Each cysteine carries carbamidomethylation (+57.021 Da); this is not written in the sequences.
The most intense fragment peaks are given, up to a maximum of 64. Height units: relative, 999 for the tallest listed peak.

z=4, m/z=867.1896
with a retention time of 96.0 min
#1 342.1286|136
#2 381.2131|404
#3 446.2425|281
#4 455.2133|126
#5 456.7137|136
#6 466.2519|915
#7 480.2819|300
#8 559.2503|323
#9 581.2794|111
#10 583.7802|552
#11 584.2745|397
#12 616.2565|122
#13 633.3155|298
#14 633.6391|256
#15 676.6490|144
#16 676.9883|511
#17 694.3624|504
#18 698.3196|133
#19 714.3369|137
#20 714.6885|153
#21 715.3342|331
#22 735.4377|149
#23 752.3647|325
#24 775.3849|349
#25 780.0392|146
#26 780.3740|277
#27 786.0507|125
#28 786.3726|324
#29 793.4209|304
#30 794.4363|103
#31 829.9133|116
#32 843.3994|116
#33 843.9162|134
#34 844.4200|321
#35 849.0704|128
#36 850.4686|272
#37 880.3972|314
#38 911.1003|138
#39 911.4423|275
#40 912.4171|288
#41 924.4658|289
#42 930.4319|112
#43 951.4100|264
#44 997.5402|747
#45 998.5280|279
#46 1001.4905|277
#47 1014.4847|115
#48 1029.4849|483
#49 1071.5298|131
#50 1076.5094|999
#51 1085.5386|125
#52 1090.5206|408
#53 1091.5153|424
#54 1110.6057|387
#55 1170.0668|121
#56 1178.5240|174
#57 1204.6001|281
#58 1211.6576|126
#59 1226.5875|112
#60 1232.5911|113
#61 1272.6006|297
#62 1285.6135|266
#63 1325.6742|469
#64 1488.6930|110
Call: RDATDGVQSVHVAVNHPDEINTLFDAAIVYAK, 0.99
Modifications: none | Elemental formula: C152H237N43O50 | Monoisotopic mass: 3464.7324 Da | Explained intensity: 44% | Bonds covered: 20 of 31 | Protein: Aminopeptidase (IGS65_002615, A0AAX1K4D9) | Protein positions: 350-381 | Order taken from the database: R1-D5, A13-N15, P17-D18, A26-I28, Y30-K32
Matched peaks: y9 at 997.5402, b11^2 at 583.7802, b10 at 1029.4849, y3 at 381.2131, y10 at 1110.6057, b15^2 at 775.3849, b7 at 715.3342, b21^3 at 752.3647, b5 at 559.2503, y4 at 480.2819, b12^2 at 633.3155, b9-18 at 912.4171, b25^3 isotope at 911.4423, y8 at 850.4686, b18^3 at 633.6391, y7 at 735.4377, b19^3 at 676.6490, b25^3 at 911.1003, b20^3 at 714.3369, b9-18^2 at 456.7137, PDE internal at 342.1286, b16^2 at 843.9162, b7-17 at 698.3196, y11 at 1211.6576, PDEI internal at 455.2133, b22^3 at 786.0507, b6 at 616.2565, b22-17^2 at 1170.0668, b8 at 843.3994, b19^2 at 1014.4847, b23-17^2 at 1226.5875, b9 at 930.4319

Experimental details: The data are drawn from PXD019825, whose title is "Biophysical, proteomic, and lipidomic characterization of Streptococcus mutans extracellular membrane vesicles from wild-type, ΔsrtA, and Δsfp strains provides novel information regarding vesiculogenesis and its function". The sample material stems from Streptococcus mutans serotype C. Digested with trypsin. The mass spectrometer was Q Exactive HF.